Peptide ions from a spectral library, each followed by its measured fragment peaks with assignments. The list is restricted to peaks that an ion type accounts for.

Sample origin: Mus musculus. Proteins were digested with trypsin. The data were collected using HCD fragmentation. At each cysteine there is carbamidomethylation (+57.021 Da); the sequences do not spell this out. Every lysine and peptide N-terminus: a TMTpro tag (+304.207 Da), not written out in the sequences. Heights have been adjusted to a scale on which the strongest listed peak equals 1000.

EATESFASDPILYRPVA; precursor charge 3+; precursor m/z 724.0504
120.081 (1000) (Imm-F)
136.076 (105) (Imm-Y)
169.134 (75) (internal PV-CO)
183.149 (236) (internal PI-CO)
189.124 (45) (y2)
197.129 (54) (internal PV)
207.113 (83) (internal SF-CO)
211.144 (130) (internal PI)
235.108 (40) (internal SF)
286.176 (82) (y3)
300.119 (42) (internal SDP)
406.262 (135) (a1)
434.257 (93) (b1)
442.277 (118) (y4)
464.785 (85) (y8^2)
505.295 (146) (b2)
588.333 (64) (b3-H2O)
605.340 (274) (y5)
643.392 (78) (internal PILYR)
718.424 (426) (y6)
735.384 (275) (b4)
804.406 (546) (b5-H2O)
822.416 (419) (b5)
831.509 (128) (y7)
928.560 (990) (y8)
941.491 (45) (a6)
951.476 (74) (b6-H2O)
969.486 (144) (b6)
1040.522 (85) (b7)
1043.587 (124) (y9)
1127.552 (48) (b8)
1130.619 (177) (y10)
1201.655 (74) (y11)
1242.582 (214) (b9)
Chance of being right: 99%

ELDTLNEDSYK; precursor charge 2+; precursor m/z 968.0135
305.214 (203) (cleaved tag)
406.262 (128) (a1)
434.257 (628) (b1)
451.320 (603) (y1)
519.346 (58) (a2)
547.342 (263) (b2)
614.384 (281) (y2)
662.368 (1000) (b3)
701.416 (997) (y3)
735.421 (64) (a4)
745.406 (79) (b4-H2O)
763.416 (420) (b4)
816.443 (369) (y4)
848.506 (121) (a5)
858.491 (105) (b5-H2O)
876.501 (403) (b5)
927.475 (60) (y5-H2O)
945.485 (231) (y5)
959.009 (484) (precursor-H2O^2)
962.547 (42) (a6)
990.543 (315) (b6)
1042.502 (65) (y6-NH3)
1059.529 (487) (y6)
1091.592 (48) (a7)
1119.588 (331) (b7)
1172.613 (239) (y7)
1216.607 (45) (b8-H2O)
1217.590 (54) (b8-NH3)
1234.614 (894) (b8)
1255.651 (51) (y8-H2O)
1273.662 (629) (y8)
1303.637 (77) (b9-H2O)
1321.648 (250) (b9)
1388.689 (259) (y9)
1456.716 (94) (a10)
1466.701 (136) (b10-H2O)
1484.712 (240) (b10)
1501.773 (343) (y10)
Chance of being right: 99%

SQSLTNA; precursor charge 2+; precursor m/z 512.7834
186.087 (42) (y2-H2O)
187.071 (205) (y2-NH3)
197.128 (27) (internal LT-H2O)
198.087 (39) (internal QS-H2O)
204.098 (273) (y2)
215.139 (39) (internal LT)
216.098 (160) (internal QS)
288.119 (120) (y3-NH3)
305.145 (75) (y3)
305.214 (29) (cleaved tag)
392.246 (107) (b1)
492.311 (34) (a2)
502.294 (45) (b2-H2O)
503.777 (21) (precursor-H2O^2)
520.305 (315) (b2)
579.342 (66) (a3)
589.326 (447) (b3-H2O)
590.308 (30) (b3-NH3)
607.337 (1000) (b3)
692.426 (143) (a4)
702.410 (132) (b4-H2O)
720.420 (543) (b4)
793.474 (43) (a5)
803.457 (202) (b5-H2O)
821.468 (319) (b5)
Chance of being right: 98%

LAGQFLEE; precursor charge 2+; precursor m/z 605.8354
120.081 (742) (Imm-F)
148.060 (74) (y1)
186.087 (41) (internal GQ)
215.139 (52) (internal LE-CO)
233.165 (57) (internal FL-CO)
243.134 (108) (internal LE)
257.124 (21) (internal AGQ)
259.092 (344) (y2-H2O)
261.160 (40) (internal FL)
277.103 (58) (y2)
305.214 (19) (cleaved tag)
372.176 (13) (y3-H2O)
390.184 (16) (y3)
390.205 (17) (internal FLE)
390.303 (26) (a1)
418.298 (142) (b1)
489.336 (137) (b2)
546.357 (96) (b3)
646.420 (78) (a4)
674.415 (1000) (b4)
793.489 (126) (a5)
804.457 (25) (b5-NH3)
821.484 (835) (b5)
906.573 (39) (a6)
934.568 (200) (b6)
1063.610 (28) (b7)
Chance of being right: 99%

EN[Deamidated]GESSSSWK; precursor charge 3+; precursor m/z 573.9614
159.092 (440) (Imm-W)
305.214 (108) (cleaved tag)
310.690 (149) (y2-NH3^2)
434.256 (177) (b1)
451.320 (1000) (y1)
549.284 (132) (b2)
606.305 (117) (b3)
637.399 (418) (y2)
707.403 (233) (y3-NH3)
724.433 (162) (y3)
735.347 (264) (b4)
804.369 (93) (b5-H2O)
811.464 (63) (y4)
822.382 (149) (b5)
891.401 (84) (b6-H2O)
909.409 (82) (b6)
978.429 (71) (b7-H2O)
1065.464 (127) (b8-H2O)
1083.474 (104) (b8)
Chance of being right: 98%